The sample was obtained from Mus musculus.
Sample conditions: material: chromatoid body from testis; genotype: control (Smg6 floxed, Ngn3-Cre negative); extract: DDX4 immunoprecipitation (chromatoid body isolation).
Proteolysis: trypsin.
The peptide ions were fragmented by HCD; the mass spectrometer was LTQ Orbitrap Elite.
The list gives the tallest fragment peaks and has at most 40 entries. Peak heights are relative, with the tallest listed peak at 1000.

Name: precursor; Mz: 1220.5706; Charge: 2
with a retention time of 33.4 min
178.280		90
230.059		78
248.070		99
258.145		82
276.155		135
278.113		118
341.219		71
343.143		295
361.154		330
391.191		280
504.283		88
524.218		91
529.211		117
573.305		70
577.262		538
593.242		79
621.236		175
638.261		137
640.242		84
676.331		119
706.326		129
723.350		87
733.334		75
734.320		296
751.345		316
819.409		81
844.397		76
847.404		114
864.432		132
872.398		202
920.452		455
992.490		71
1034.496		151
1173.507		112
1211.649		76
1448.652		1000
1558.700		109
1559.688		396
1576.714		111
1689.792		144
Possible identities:
1) C(cam)SLYNLIQPMGENPFVWDEK (near certain)
Modified residues: carbamidomethylation on C1
Formula: C110H162N26O33S2
Precursor error: +1.1 ppm
Backbone bonds with an ion: 12 of 19
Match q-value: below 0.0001
Source protein: Tudor domain-containing protein 6 (Tdrd6, P61407)
Organism: Mus musculus
Observed mass: 2439.127 Da
Labelled peaks:
| m/z | ion |
|---|---|
| 230.059 | b2-H2O |
| 248.070 | b2 |
| 258.145 | y2-H2O |
| 276.155 | y2 |
| 278.113 | internal YN |
| 341.219 | internal NLI |
| 343.143 | b3-H2O |
| 361.154 | b3 |
| 504.283 | internal LYNL |
| 524.218 | b4 |
| 529.211 | internal PMGEN |
| 577.262 | y4 |
| 621.236 | b5-NH3 |
| 638.261 | b5 |
| 676.331 | y5 |
| 723.350 | a6 |
| 733.334 | b6-H2O |
| 734.320 | b6-NH3 |
| 751.345 | b6 |
| 847.404 | b7-NH3 |
| 864.432 | b7 |
| 920.452 | y7 |
| 992.490 | b8 |
| 1034.496 | y8 |
| 1448.652 | y12 |
| 1558.700 | y13-H2O |
| 1559.688 | y13-NH3 |
| 1576.714 | y13 |
| 1689.792 | y14 |